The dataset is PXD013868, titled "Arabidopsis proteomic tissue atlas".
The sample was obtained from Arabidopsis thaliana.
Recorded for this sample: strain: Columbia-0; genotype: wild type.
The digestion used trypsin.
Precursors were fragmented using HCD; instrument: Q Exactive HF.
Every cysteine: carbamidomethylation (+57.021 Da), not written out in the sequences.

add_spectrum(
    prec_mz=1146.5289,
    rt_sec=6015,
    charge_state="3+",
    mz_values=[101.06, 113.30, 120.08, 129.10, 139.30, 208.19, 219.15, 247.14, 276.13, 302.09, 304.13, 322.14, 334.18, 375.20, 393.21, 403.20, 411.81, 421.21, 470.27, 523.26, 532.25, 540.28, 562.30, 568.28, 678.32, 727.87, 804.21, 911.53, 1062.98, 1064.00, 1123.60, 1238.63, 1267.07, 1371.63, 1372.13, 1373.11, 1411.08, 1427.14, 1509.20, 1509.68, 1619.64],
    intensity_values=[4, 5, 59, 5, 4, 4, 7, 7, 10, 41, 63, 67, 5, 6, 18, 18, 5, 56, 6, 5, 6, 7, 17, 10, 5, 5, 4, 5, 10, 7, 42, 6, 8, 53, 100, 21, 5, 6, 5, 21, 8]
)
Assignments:
- y4, 470.27
- y7, 911.53
- y9, 1123.60
- y9^2, 562.30
- y10, 1238.63
- y20^2, 1062.98
- y25^2, 1371.63
- y27^2, 1509.20
- b3, 322.14
- b4, 421.21
- b5, 568.28
- y26-17^2, 1427.14
- b3-18, 304.13
- b4-18, 403.20
- b6-18, 678.32
- a4, 393.21
- a5, 540.28
- int(FV-28), 219.15
- int(FV), 247.14
- int(FQ), 276.13
- int(SFV), 334.18
- int(VFQ), 375.20
- immonium F, 120.08
- y25^2 iso1, 1372.13
Match: SSFVFQPLDEYPTSSGGGPMDDPDVWRPPTR (prob. 90%)
Modifications: none | Calculated mass: 3436.5670 Da | Mass error: -0.6 ppm | Backbone bonds with an ion: 9 of 30 | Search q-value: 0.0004 | Organism: Arabidopsis thaliana | Precursor neutral mass: 3436.565 Da | Order not fixed by the main ion series: S1-F3, P7-Y11, P12-D21, P23-D24, V25-R27, P28-R31